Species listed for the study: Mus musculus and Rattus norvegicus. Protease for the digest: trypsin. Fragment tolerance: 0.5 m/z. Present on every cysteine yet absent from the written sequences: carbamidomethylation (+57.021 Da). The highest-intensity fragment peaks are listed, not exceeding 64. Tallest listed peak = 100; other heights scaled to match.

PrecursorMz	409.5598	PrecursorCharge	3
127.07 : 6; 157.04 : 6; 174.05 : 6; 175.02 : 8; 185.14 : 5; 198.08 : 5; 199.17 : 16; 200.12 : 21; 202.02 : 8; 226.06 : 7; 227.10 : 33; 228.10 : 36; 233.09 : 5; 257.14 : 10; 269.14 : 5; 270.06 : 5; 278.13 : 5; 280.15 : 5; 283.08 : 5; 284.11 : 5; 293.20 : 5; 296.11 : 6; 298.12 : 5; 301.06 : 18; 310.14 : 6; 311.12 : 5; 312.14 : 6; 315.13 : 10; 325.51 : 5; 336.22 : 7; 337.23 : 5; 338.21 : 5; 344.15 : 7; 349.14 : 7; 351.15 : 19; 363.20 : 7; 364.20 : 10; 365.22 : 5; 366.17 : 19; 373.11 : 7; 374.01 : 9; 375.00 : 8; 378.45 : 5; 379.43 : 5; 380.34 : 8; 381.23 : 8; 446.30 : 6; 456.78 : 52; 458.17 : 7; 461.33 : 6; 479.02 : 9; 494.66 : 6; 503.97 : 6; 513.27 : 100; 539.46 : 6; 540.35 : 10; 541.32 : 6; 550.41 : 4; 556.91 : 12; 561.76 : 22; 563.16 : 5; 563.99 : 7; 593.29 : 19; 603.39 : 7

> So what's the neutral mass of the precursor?
The m/z less the proton mass (1.00728), all multiplied by 3, is 1225.658 Da.

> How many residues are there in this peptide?
Peptide length = 10 residues.

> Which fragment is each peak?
{"a2": 174.05, "y1": 175.02, "b2": 202.02, "y4^2": 257.14, "b3": 315.13, "y7^2": 456.78, "y4": 513.27, "y9^2": 556.91}

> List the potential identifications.
NSLVYHPQLR
Conf.: 0.98

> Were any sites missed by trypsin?
Zero.

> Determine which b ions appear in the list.
b2 and b3.